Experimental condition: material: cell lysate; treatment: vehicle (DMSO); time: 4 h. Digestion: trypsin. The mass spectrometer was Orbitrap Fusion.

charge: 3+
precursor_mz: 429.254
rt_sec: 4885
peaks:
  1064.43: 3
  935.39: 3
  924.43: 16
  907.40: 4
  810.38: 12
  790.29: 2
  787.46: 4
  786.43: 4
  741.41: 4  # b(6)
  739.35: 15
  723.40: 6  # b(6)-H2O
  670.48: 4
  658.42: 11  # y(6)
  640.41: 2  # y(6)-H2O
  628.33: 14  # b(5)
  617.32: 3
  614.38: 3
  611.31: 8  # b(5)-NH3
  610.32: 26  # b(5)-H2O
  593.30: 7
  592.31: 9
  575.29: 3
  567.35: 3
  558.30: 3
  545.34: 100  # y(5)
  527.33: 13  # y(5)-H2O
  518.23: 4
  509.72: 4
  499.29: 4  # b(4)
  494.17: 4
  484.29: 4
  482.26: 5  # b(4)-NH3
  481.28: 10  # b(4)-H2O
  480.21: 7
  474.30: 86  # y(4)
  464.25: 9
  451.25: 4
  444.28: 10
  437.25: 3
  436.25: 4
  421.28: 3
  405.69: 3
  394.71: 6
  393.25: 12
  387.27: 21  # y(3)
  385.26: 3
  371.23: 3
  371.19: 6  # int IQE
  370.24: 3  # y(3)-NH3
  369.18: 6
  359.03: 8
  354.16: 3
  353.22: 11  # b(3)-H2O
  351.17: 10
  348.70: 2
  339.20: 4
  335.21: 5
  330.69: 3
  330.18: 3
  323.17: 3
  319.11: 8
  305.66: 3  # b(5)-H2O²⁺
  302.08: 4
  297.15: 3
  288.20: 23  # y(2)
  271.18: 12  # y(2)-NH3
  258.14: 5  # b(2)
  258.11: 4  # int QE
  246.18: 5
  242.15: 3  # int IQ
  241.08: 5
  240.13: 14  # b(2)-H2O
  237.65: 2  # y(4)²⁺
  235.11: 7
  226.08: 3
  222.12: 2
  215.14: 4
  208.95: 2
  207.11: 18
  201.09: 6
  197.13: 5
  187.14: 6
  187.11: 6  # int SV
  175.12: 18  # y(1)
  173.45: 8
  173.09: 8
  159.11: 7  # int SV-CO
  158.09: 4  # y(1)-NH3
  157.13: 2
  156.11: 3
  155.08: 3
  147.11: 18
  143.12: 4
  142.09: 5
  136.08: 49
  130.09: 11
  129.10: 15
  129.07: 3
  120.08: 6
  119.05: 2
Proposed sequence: EKIQELASVIR
Chance of being right: 99%
Other candidates: none
Elemental formula: C56H100N16O18; Calculated monoisotopic mass: 1284.7402 Da; Bond coverage: 8 of 10; Protein: Nitroreductase (ABID13_001505, A0A3E2VHS0); Position in protein: 55-65; Order taken from the database: E1-K2, I3-Q4